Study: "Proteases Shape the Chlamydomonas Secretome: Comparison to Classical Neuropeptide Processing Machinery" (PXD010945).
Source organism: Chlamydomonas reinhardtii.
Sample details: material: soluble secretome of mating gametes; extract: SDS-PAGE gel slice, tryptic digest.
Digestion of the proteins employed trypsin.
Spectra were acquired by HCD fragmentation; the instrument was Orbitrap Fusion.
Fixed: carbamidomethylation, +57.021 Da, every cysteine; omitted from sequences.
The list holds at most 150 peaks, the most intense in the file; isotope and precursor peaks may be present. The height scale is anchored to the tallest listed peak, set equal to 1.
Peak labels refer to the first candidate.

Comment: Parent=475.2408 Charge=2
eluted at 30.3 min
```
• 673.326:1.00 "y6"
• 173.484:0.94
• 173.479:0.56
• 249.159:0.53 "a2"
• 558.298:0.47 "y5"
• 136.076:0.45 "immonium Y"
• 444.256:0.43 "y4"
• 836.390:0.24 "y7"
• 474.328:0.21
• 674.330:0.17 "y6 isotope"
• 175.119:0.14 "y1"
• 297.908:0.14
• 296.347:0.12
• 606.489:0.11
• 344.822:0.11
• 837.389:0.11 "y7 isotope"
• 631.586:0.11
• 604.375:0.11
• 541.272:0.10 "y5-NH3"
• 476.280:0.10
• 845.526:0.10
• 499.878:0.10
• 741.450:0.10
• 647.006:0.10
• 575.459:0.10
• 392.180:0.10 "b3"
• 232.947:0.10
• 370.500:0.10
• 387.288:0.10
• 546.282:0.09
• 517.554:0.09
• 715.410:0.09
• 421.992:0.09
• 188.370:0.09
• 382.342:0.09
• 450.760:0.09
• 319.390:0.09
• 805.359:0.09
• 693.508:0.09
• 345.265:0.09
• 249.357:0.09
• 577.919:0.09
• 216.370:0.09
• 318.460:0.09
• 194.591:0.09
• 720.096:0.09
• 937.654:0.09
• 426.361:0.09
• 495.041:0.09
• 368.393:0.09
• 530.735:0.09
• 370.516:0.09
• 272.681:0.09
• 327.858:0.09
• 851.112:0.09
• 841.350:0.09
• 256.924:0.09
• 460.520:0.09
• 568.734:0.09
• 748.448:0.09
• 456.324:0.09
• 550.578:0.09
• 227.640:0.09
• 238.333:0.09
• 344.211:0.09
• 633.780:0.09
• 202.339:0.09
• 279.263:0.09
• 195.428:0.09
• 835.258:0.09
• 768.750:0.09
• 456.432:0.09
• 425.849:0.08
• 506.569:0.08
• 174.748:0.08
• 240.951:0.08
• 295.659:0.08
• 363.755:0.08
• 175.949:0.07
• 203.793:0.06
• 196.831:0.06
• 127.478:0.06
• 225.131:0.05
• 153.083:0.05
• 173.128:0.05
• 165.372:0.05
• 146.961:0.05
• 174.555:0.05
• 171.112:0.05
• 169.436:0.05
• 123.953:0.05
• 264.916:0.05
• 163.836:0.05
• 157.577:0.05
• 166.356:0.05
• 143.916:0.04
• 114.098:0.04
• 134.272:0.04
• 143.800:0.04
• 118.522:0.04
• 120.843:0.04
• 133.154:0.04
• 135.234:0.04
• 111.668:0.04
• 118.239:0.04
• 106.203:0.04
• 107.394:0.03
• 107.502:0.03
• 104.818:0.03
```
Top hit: LYDNPATR
Certainty: very strong, 99%
Modifications: none
Chemical formula: C41H64N12O14
Theoretical neutral mass: 948.4665 Da
Share of listed intensity explained: 29%
Species: Chlamydomonas reinhardtii